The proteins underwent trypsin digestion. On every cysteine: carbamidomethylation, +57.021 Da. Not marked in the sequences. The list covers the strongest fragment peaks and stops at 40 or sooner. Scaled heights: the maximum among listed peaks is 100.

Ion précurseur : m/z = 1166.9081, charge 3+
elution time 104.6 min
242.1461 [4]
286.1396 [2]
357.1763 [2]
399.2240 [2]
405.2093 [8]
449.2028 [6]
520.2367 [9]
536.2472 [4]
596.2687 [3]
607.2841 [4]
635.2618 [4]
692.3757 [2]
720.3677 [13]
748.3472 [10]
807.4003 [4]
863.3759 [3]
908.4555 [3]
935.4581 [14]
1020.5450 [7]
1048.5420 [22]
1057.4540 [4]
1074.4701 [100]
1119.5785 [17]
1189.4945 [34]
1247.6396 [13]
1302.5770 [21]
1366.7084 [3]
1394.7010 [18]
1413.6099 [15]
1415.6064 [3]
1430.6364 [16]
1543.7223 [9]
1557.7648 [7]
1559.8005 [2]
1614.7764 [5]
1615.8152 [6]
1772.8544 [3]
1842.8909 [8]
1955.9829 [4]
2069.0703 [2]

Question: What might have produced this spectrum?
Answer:
1. RSYEALSQIAQFYGIDLIQLDPNDLDDTER (high, 99%)

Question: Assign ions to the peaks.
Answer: 286.1396 = GID internal | 357.1763 = QLD internal | 399.2240 = GIDL internal | 405.2093 = y3 | 449.2028 = YGID internal | 520.2367 = y4 | 536.2472 = b4 | 607.2841 = b5 | 635.2618 = y5 | 692.3757 = a6 | 720.3677 = b6 | 748.3472 = y6 | 807.4003 = b7 | 863.3759 = y7 | 935.4581 = b8 | 1020.5450 = a9 | 1048.5420 = b9 | 1074.4701 = y9 | 1119.5785 = b10 | 1189.4945 = y10 | 1247.6396 = b11 | 1302.5770 = y11 | 1366.7084 = a12 | 1394.7010 = b12 | 1413.6099 = y12-NH3 | 1430.6364 = y12 | 1543.7223 = y13 | 1557.7648 = b13 | 1842.8909 = b16 | 1955.9829 = b17 | 2069.0703 = b18

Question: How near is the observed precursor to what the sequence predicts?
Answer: Compared with the calculated m/z (1166.9056), the error amounts to +2.1 ppm.

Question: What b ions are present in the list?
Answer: b4, b5, b6, b7, b8, b9, b10, b11, b12, b13, b16, b17 and b18.

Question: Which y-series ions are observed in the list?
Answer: y3, y4, y5, y6, y7, y9, y10, y11, y12 and y13.

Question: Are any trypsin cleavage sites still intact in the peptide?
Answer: Cleavage did not occur after R1; the total is 1.